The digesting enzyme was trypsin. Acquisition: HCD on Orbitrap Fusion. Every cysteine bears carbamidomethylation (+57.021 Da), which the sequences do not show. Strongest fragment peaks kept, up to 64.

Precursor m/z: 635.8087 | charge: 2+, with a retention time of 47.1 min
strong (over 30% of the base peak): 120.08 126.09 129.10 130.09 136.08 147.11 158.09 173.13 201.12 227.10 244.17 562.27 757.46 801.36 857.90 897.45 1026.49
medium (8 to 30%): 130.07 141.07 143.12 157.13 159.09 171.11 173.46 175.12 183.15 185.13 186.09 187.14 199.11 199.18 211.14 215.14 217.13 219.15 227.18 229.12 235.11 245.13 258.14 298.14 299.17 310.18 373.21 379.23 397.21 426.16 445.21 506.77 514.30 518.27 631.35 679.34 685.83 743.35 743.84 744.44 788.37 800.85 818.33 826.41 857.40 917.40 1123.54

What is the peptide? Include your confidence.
{"FPEAFEQFQK": 0.99}

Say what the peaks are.
120.08 is immonium F, 129.10 is y1-H2O, 130.09 is y1-NH3, 147.11 is y1, 217.13 is a2, 245.13 is b2, 258.14 is y2-NH3, 298.14 is internal PEA, 445.21 is b4, 562.27 is y9++, 679.34 is y5, 826.41 is y6, 897.45 is y7, 1026.49 is y8, 1123.54 is y9

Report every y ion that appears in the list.
y1, y5, y6, y7, y8 and y9.

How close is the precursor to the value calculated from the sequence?
The error is -0.1 ppm relative to the theoretical m/z of 635.8088.